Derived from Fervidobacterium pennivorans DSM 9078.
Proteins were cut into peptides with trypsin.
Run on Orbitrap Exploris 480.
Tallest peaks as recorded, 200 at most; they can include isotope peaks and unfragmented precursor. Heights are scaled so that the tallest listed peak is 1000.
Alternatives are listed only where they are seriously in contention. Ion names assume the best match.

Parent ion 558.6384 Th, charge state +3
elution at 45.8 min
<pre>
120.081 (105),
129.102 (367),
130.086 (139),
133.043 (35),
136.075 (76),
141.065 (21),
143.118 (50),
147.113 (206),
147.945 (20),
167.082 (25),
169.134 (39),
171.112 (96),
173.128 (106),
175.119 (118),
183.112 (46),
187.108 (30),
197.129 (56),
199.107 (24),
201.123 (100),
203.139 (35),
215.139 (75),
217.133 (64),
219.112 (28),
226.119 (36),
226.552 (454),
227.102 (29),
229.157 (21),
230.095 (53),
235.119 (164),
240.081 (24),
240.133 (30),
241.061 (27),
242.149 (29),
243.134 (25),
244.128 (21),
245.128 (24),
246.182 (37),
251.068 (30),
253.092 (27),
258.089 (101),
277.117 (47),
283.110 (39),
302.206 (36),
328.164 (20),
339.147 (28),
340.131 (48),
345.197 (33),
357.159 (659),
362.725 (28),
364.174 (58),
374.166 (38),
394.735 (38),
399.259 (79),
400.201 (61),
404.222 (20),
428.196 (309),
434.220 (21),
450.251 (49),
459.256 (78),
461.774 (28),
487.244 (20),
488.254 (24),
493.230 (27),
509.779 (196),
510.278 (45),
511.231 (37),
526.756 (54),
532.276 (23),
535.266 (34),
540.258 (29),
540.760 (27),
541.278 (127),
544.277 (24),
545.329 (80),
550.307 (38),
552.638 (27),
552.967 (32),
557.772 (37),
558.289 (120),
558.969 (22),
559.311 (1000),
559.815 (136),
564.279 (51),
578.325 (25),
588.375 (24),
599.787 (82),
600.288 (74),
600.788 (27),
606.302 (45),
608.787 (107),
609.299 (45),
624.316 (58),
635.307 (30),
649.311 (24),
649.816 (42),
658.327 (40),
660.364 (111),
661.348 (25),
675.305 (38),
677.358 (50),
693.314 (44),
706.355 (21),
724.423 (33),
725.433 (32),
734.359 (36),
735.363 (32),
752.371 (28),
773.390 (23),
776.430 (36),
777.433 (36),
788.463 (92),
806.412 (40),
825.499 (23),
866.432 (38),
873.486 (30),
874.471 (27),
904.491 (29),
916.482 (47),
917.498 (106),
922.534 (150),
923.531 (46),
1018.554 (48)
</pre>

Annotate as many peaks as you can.
147.11 y1 +K, 246.18 y2 +V, 724.42 y6, 362.73 y6²⁺, 825.50 y7 +T, 922.53 y8 +P, 461.77 y8²⁺, 235.12 b2 +HP, 511.23 b4 +FE, 624.32 b5 +L, 752.37 b6 +Q, 544.28 b9²⁺ +PTH, 608.79 b10²⁺ +E, 658.33 b11²⁺ +V, 129.10 y1-H2O, 130.09 y1-NH3, 229.16 y2-NH3, 364.17 b3-H2O, 493.23 b4-H2O, 606.30 b5-H2O, 734.36 b6-H2O, 535.27 b9-H2O²⁺, 599.79 b10-H2O²⁺, 649.31 b11-H2O²⁺, 649.82 b11-NH3²⁺, 706.36 b12-NH3²⁺, 552.64 p-H2O³⁺, 552.97 p-NH3³⁺, 564.28 int PTHEV, 120.08 immonium F, 600.29 b10-H2O²⁺+i, 600.79 b10-H2O²⁺+2i, 735.36 b6-H2O+i, 923.53 y8+i

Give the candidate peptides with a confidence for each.
- HPFELQPTHEVLVK - 99%

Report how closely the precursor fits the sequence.
Referenced to the computed m/z of 558.6385, the error is -0.2 ppm.

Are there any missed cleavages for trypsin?
No, none.

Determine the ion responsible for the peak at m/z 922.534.
Peak m/z 922.534 -> y8: the last 8 residues (PTHEVLVK), charge 1+.

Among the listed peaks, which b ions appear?
b2, b4, b5, b6, b9, b10 and b11.